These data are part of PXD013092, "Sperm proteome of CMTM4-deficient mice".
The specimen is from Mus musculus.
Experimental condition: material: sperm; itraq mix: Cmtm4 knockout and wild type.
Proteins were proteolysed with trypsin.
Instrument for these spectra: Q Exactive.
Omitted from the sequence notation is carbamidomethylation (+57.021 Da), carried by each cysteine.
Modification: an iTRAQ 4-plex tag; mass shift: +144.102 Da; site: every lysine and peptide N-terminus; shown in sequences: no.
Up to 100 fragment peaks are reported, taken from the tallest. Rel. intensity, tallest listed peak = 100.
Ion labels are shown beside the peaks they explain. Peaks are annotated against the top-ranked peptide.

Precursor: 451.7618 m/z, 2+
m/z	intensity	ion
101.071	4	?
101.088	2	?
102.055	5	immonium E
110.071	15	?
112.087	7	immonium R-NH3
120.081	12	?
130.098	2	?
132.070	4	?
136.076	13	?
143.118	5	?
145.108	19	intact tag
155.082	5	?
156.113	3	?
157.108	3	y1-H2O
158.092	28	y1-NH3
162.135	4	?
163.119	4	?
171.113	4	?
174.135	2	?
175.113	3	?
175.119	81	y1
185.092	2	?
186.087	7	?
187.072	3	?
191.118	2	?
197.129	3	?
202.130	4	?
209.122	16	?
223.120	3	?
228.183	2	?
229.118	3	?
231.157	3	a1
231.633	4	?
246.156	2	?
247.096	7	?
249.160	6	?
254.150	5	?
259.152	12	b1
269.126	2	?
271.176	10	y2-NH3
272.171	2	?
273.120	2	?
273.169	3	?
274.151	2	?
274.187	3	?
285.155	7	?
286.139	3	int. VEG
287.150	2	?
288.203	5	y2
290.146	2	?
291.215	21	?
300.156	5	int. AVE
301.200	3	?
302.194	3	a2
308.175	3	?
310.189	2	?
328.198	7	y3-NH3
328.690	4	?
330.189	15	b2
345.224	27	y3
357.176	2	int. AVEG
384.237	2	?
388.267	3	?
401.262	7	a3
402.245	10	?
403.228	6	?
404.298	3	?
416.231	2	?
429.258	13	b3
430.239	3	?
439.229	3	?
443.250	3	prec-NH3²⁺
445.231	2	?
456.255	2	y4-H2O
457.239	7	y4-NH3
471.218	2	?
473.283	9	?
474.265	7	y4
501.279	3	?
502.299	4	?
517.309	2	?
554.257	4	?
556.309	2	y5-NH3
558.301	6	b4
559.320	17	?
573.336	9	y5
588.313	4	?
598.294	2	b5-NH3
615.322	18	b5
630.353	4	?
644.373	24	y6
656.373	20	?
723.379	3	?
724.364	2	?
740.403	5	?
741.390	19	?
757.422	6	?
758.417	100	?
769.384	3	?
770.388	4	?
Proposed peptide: NAVEGLR
Certainty: 98%
Precursor mass error: -1.4 ppm
Explained intensity: 42%
Cleavages seen: 6 of 6
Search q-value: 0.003